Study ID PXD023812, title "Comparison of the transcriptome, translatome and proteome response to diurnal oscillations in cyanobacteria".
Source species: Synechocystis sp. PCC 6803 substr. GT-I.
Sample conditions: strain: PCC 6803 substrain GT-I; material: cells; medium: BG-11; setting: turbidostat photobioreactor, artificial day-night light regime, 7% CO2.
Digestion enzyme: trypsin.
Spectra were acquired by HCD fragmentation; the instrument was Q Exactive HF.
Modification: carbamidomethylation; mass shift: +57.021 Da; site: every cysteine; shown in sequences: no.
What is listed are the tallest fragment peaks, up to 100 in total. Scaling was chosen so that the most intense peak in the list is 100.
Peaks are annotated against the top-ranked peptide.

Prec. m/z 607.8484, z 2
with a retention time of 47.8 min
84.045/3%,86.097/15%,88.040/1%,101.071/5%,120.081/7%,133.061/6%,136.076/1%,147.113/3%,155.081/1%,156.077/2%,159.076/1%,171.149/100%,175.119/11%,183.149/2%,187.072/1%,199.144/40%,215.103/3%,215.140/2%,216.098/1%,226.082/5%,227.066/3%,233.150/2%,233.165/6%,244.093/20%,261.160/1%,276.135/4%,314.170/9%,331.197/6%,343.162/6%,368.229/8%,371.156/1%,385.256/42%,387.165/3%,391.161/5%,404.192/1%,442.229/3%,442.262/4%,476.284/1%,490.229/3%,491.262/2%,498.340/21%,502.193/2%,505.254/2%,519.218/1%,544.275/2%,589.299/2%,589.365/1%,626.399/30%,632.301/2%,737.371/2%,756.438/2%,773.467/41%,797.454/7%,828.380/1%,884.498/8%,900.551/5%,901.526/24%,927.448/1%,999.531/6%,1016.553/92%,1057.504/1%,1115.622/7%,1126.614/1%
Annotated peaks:
175.12,y_1
385.26,y_3
498.34,y_4
626.40,y_5
773.47,y_6
901.53,y_7
1016.55,y_8
1115.62,y_9
199.14,b_2
314.17,b_3
442.23,b_4
589.30,b_5
368.23,y_3-NH3
756.44,y_6-NH3
884.50,y_7-NH3
999.53,y_8-NH3
171.15,a_2
215.10,internal-VD
216.10,internal-DQ-CO
244.09,internal-DQ
276.14,internal-QF
343.16,internal-VDQ
391.16,internal-DQF
404.19,internal-QFQ
490.23,internal-VDQF
519.22,internal-DQFQ
84.05,imm Q-NH3
86.10,imm L/I
88.04,imm D
101.07,imm Q
120.08,imm F
Best match: VVDQFQLPLR
Assignment confidence: confident, 99%
Mods: none
Theoretical neutral mass: 1213.6819 Da
Cleavages seen: 8 of 9
Protein match: Sulfite reductase [ferredoxin] (sir, P72854)
Organism: Synechocystis sp.